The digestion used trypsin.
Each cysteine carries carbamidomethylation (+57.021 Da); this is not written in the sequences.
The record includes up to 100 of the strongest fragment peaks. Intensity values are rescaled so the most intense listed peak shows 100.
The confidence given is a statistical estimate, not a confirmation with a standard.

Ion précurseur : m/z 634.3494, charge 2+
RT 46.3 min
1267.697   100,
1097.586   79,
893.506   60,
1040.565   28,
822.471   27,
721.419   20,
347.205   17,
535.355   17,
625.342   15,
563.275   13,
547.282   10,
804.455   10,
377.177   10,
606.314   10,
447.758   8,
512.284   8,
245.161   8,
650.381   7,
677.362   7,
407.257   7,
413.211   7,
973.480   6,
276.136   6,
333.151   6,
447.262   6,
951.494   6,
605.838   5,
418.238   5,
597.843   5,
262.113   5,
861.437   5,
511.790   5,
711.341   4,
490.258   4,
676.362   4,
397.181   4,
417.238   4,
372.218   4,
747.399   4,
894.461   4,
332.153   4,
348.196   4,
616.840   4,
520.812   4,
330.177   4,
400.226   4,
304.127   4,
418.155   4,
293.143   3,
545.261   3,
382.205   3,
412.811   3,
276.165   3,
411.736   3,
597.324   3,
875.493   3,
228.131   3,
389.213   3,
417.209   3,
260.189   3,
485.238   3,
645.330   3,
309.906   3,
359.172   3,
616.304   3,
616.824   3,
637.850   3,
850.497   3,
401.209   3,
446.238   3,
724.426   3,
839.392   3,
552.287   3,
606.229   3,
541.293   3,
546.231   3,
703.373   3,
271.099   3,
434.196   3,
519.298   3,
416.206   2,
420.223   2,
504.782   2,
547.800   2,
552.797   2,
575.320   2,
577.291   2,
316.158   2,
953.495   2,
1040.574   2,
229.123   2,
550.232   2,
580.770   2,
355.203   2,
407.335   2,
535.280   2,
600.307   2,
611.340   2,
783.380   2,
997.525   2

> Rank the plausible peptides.
GIGFATADKFLK 0.99

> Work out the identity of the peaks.
- 1267.697: prec
- 1097.586: y10
- 893.506: y8
- 822.471: y7
- 721.419: y6
- 535.355: y4
- 625.342: prec-H2O++
- 547.282: b6
- 804.455: y7-H2O
- 377.177: GFAT internal
- 650.381: y5
- 407.257: y3
- 605.838: y11++
- 418.238: a5
- 861.437: b9
- 511.790: y9-H2O++
- 411.736: y7++
- 597.324: y11-NH3++
- 875.493: y8-H2O
- 228.131: b3
- 389.213: IGFA internal
- 446.238: b5
- 552.287: b11-H2O++
- 1040.574: y9
- 600.307: b7-H2O

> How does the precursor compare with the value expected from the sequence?
With a calculated m/z of 634.3559, the error comes to -10.2 ppm.

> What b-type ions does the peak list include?
b3, b5, b6 and b9.

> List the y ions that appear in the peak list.
y3, y4, y5, y6, y7, y8, y9, y10 and y11.